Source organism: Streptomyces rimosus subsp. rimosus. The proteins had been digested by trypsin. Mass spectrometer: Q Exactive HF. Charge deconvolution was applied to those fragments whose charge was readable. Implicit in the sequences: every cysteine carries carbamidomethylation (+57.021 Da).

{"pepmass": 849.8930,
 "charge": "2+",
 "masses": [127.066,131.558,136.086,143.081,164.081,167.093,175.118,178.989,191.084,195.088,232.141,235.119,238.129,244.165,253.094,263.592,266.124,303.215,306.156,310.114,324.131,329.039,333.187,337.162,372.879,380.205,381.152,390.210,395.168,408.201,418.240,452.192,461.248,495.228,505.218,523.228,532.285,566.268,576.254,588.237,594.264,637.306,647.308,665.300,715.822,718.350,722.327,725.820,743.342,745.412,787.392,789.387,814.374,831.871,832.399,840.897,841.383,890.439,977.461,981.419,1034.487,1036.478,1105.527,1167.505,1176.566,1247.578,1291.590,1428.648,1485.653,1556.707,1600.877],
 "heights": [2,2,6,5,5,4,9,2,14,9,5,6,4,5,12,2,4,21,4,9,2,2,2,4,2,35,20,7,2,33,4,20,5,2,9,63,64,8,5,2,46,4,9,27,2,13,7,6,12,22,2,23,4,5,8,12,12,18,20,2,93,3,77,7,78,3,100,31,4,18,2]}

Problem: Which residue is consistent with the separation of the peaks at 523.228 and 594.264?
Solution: Gap: 71.036 | Match: alanine (A) | Residue mass: 71.037

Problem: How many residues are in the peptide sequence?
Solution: Residue count: 20.

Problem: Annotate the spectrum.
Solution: 175.118 (y1+), 232.141 (y2+), 333.187 (y3+), 390.210 (y4+), 461.248 (y5+), 532.285 (y6+), 647.308 (y7+), 718.350 (y8+), 789.387 (y9+), 890.439 (y10+), 977.461 (y11+), 1034.487 (y12+), 1105.527 (y13+), 1176.566 (y14+), 1291.590 (y15+), 1428.648 (y16+), 1485.653 (y17+), 743.342 (y17++), 1556.707 (y18+), 814.374 (y19++), 143.081 (b2+), 408.201 (b5+), 523.228 (b6+), 594.264 (b7+), 665.300 (b8+), 722.327 (b9+), 1167.505 (b14+), 505.218 (b6-H2O+), 576.254 (b7-H2O+), 380.205 (a5+), 495.228 (a6+), 566.268 (a7+), 637.306 (a8+), 840.897 (precursor-H2O++), 841.383 (precursor-NH3++), 167.093 (internal-GH-CO), 195.088 (internal-GH), 253.094 (internal-HD), 266.124 (internal-AGH), 310.114 (internal-GHD), 324.131 (internal-HDA), 337.162 (internal-AAGH), 381.152 (internal-AGHD), 395.168 (internal-HDAA)

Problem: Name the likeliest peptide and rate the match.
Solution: AAAGHDAAGSTAADAAGTGR
Chance of being right: 99%